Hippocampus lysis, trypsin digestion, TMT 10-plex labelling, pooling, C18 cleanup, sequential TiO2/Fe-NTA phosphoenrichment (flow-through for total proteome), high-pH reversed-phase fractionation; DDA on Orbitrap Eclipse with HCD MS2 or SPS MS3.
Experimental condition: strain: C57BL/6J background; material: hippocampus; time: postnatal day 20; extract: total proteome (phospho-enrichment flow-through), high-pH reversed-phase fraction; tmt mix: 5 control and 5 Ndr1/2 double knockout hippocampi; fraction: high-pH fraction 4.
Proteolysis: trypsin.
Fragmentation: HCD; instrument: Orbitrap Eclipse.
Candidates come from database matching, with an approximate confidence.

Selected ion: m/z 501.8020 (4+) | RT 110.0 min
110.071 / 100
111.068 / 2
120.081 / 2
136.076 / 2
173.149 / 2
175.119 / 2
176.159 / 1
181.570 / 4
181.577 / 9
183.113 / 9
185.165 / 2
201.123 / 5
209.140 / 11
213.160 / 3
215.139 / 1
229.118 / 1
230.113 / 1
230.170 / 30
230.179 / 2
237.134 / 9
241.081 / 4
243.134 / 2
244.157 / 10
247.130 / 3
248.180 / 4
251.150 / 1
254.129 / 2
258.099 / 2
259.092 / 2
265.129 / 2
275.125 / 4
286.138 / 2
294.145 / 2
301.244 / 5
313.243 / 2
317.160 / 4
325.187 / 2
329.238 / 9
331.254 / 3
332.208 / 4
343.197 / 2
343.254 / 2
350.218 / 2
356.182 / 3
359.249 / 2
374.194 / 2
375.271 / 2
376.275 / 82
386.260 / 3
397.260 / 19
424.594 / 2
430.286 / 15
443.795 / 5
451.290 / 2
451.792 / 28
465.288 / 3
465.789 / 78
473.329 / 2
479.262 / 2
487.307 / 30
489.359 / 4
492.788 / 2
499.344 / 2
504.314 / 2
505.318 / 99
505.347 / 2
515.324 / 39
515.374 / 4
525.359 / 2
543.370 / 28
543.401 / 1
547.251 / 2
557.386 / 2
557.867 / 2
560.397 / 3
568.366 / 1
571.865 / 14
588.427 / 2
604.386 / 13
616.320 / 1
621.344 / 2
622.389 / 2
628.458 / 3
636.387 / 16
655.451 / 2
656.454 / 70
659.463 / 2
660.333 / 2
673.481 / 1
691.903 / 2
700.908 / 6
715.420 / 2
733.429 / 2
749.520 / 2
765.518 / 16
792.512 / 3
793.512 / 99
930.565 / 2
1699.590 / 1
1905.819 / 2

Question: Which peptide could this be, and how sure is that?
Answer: (+229.16)-VTLLHHVLEEVEK(+229.16), 99%

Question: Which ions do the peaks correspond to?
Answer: 110.071 (imm(H)); 185.165 (internal VL-28); 201.123 (internal EV-28); 209.140 (internal HV-28); 213.160 (internal VL); 215.139 (internal TL); 229.118 (internal EV); 230.170 (cleaved tag); 237.134 (internal HV); 241.081 (internal EE-18); 243.134 (internal LE); 244.157 (y2-18^2); 247.130 (internal HH-28); 251.150 (internal LH); 259.092 (internal EE); 275.125 (internal HH); 301.244 (a1); 329.238 (b1); 350.218 (internal HVL); 359.249 (y1-17); 374.194 (internal HHV); 376.275 (y1); 397.260 (b5^2); 424.594 (b9^3); 430.286 (b2); 465.789 (b6^2); 479.262 (internal HVLE); 487.307 (y2-18); 505.318 (y2); 515.324 (b7^2); 515.374 (a3); 525.359 (b3-18); 543.370 (b3); 571.865 (b8^2); 604.386 (y3); 628.458 (a4); 636.387 (b9^2); 656.454 (b4); 691.903 (b10-18^2); 700.908 (b10^2); 715.420 (y4-18); 733.429 (y4); 765.518 (a5); 793.512 (b5); 930.565 (b6)